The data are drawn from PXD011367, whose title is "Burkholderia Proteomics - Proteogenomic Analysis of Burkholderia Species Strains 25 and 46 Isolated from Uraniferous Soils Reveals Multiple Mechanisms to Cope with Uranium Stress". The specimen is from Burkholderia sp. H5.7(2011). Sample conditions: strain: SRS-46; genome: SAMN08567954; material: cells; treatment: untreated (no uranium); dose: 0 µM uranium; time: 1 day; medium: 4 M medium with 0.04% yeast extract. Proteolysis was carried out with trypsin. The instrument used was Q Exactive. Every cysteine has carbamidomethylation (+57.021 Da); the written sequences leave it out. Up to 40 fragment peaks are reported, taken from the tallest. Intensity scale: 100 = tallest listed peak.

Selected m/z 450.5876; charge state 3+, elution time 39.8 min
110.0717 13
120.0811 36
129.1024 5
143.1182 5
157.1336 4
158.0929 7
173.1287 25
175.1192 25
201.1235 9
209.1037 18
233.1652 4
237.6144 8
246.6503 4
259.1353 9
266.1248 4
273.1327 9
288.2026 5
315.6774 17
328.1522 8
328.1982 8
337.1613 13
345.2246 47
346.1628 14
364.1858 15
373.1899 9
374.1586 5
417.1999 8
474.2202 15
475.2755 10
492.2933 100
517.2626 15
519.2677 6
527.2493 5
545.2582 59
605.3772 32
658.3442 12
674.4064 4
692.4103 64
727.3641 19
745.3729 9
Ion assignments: none made
Peptide candidates: unidentified
Measured neutral mass: 1348.741 Da